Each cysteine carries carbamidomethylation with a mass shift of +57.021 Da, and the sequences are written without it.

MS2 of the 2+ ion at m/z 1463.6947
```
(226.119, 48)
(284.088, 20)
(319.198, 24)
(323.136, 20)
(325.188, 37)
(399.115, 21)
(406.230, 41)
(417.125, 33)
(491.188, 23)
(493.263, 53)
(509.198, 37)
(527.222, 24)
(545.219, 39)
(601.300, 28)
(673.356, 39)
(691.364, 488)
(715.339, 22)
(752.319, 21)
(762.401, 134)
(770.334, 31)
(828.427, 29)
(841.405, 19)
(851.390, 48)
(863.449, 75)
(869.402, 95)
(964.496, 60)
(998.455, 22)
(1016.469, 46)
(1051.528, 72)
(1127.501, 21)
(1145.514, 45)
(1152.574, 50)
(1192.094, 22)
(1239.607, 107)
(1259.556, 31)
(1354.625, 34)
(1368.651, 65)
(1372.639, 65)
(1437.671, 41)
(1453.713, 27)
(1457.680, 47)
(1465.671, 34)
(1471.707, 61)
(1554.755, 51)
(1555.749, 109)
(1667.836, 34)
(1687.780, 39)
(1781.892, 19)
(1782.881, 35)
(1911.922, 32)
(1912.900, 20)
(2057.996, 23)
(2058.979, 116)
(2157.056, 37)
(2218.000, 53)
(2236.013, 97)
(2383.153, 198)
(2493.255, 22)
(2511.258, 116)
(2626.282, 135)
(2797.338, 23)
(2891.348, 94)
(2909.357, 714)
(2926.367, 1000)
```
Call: EGDDKPQVFENIVSESTSTTAPTSSATK
Probability correct: 99%
Mods: none
Elemental formula: C122H196N32O51
Theoretical neutral mass: 2925.3727 Da
Cleavages seen: 21 of 27
From protein: Uncharacterized protein (SMACR_01282, A0A8S8ZXI4)
Peak labels: 226.119 [internal-PQ]; 284.088 [b3-H2O]; 319.198 [y3]; 325.188 [internal-PQV]; 399.115 [b4-H2O]; 406.230 [y4]; 417.125 [b4]; 493.263 [y5]; 545.219 [b5]; 601.300 [internal-PQVFE]; 673.356 [y7-H2O]; 691.364 [y7]; 715.339 [internal-PQVFEN]; 752.319 [b7-H2O]; 762.401 [y8]; 770.334 [b7]; 841.405 [a8]; 851.390 [b8-H2O]; 863.449 [y9]; 869.402 [b8]; 964.496 [y10]; 998.455 [b9-H2O]; 1016.469 [b9]; 1051.528 [y11]; 1127.501 [b10-H2O]; 1145.514 [b10]; 1152.574 [y12]; 1239.607 [y13]; 1259.556 [b11]; 1354.625 [b12-H2O]; 1368.651 [y14]; 1372.639 [b12]; 1437.671 [y15-H2O]; 1471.707 [b13]; 1554.755 [y16]; 1667.836 [y17]; 1687.780 [b15]; 1781.892 [y18]; 1782.881 [y18 isotope]; 2057.996 [y20]; 2157.056 [y21]; 2218.000 [b21-H2O]; 2236.013 [b21]; 2493.255 [y24-NH3]; 2797.338 [y27]; 2926.367 [prec]

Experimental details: Taxonomy: Sordaria macrospora. Experimental condition: material: mycelium; medium: Sordaria Westergaard's medium with 50 nM biotin and 40 mg/L arginine; time: 4 days growth; treatment: biotin boost 10 µM, 30 min; extract: biotin affinity purification (Strep-Tactin). Peptides were generated by digestion with trypsin. Instrument: Q Exactive HF. Fragment m/z values are singly charged equivalents where a charge could be assigned, and as recorded otherwise.